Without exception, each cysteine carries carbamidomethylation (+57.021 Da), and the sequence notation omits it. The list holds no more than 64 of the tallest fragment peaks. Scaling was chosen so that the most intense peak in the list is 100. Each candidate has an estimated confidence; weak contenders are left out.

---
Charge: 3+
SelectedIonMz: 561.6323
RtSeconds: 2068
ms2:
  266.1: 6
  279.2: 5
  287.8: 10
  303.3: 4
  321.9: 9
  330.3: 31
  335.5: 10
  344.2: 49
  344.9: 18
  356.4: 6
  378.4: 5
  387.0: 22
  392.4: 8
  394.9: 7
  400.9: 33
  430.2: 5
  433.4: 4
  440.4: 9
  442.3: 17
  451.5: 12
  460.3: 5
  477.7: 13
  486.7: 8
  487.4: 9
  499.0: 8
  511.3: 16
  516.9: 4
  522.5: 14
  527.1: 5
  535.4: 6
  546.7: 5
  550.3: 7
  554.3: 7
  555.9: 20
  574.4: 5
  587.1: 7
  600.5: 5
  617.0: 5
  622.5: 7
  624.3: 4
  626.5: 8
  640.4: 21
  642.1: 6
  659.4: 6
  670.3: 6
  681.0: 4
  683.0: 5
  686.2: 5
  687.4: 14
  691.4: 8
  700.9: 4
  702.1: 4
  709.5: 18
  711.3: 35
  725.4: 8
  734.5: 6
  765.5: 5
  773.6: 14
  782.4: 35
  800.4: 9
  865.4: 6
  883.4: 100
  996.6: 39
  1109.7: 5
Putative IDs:
* HKGHNIITAAEAHQR	0.99
Theoretical neutral mass: 1681.8761 Da
Matched intensity: 63%
Bonds covered: 13 of 14
Species: Pogona vitticeps
Residues the ladder does not order: Q14-R15
Ions assigned:
303.3: y2
440.4: y3
511.3: y4
640.4: y5
711.3: y6
356.4: y6++
782.4: y7
883.4: y8
996.6: y9
499.0: y9++
1109.7: y10
681.0: y12++
709.5: y13++
773.6: y14++
266.1: b2
460.3: b4
574.4: b5
287.8: b5++
687.4: b6
344.2: b6++
800.4: b7
400.9: b7++
451.5: b8++
522.5: b10++
587.1: b11++
865.4: y8-H2O
477.7: b9-H2O++
659.4: a6

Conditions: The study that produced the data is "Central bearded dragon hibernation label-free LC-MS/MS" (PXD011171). The sample was sourced from Pogona vitticeps. The proteins were cleaved with trypsin. Acquired on Orbitrap Fusion Lumos. Low-resolution MS/MS; allow 0.5 m/z on fragment masses.